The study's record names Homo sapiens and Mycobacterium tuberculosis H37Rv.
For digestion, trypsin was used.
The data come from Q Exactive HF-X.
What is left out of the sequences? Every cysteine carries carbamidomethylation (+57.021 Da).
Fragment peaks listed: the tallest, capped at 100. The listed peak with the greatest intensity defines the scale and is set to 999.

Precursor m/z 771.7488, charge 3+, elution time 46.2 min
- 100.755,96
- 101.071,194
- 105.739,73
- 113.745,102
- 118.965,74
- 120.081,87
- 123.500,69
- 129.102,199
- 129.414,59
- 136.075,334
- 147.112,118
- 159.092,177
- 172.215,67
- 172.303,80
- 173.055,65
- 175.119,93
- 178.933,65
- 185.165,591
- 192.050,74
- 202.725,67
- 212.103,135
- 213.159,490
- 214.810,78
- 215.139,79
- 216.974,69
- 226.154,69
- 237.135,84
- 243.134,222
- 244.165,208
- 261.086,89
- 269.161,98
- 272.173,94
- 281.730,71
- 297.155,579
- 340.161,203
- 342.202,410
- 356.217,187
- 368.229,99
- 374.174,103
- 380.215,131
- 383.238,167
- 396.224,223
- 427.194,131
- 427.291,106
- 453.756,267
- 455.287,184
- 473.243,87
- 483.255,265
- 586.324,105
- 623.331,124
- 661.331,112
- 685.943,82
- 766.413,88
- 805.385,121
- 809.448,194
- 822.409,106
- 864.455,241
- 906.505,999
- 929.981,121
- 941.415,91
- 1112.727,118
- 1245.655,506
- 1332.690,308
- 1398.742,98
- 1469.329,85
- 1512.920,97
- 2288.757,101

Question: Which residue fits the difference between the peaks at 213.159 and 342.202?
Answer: The spacing comes out at 129.043. That corresponds to glutamate (E), residue mass 129.043.

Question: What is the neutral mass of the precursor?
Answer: 2312.225 Da, from (m/z − 1.00728) × 3.

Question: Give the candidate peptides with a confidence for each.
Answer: VLELMPAQVSPNQPPETVHVK
P(correct): 0.99

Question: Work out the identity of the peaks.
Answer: 147.112 y1; 383.238 y3; 809.448 y7; 906.505 y8; 453.756 y8(2+); 1245.655 y11; 623.331 y11(2+); 1332.690 y12; 864.455 y16(2+); 929.981 y17(2+); 213.159 b2; 342.202 b3; 455.287 b4; 586.324 b5; 129.102 y1-H2O; 396.224 y7-H2O(2+); 185.165 a2; 427.291 a4; 212.103 int(PN); 215.139 int(LE-CO); 237.135 int(VH); 243.134 int(LE); 297.155 int(PAQ); 340.161 int(PNQ); 356.217 int(LEL); 374.174 int(ELM); 427.194 int(SPNQ); 483.255 int(PAQVS); 661.331 int(PPETVH); 101.071 immonium Q

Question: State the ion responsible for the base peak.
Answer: Peak m/z 906.505 -> y8: the last 8 residues (PPETVHVK), charge 1+.

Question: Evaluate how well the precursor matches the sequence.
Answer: The theoretical m/z is 771.7472, which gives an error of +2.0 ppm.

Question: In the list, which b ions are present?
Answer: b2, b3, b4 and b5.

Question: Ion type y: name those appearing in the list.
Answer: y1, y3, y7, y8, y11, y12, y16 and y17.